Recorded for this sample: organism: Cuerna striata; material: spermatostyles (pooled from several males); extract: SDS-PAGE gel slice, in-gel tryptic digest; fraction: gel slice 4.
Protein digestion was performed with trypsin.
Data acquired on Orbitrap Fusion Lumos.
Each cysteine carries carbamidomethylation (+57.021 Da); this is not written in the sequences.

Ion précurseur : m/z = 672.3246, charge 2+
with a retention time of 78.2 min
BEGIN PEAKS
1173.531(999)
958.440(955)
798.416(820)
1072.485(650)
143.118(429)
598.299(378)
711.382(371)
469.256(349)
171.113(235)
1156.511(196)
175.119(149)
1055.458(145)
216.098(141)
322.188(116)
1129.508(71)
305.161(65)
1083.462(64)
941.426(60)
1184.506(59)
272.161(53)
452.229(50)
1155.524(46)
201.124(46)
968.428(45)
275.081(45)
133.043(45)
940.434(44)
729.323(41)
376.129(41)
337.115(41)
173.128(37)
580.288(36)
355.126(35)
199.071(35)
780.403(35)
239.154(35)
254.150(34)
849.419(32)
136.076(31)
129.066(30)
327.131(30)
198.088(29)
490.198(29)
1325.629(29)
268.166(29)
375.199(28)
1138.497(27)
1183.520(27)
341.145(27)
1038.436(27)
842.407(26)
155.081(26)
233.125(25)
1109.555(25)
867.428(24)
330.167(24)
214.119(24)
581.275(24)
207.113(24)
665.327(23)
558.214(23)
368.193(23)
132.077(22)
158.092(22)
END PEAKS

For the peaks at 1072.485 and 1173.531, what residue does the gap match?
Gap 101.046: threonine (T), residue mass 101.048.

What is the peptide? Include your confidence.
AVTNCSLEFFR
ID confidence: near certain

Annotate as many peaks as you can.
Imm-C(cam) = 133.04; a2 = 143.12; y1-NH3 = 158.09; b2 = 171.11; VT-CO internal = 173.13; y1 = 175.12; TN-H2O internal = 198.09; VT internal = 201.12; TN internal = 216.10; b3-H2O = 254.15; b3 = 272.16; NC internal = 275.08; y2-NH3 = 305.16; y2 = 322.19; SLE internal = 330.17; b4-H2O = 368.19; TNC internal = 376.13; y3-NH3 = 452.23; y3 = 469.26; CSLE internal = 490.20; y4-H2O = 580.29; y4-NH3 = 581.28; y4 = 598.30; y5 = 711.38; b7-NH3 = 729.32; y6-H2O = 780.40; y6 = 798.42; y7-H2O = 940.43; y7-NH3 = 941.43; y7 = 958.44; y8-NH3 = 1055.46; y8 = 1072.49; y9-H2O = 1155.52; y9-NH3 = 1156.51; y9 = 1173.53

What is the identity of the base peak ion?
Ion y9 is the peak at m/z 1173.531: the last 9 residues (TNCSLEFFR), charge 1+.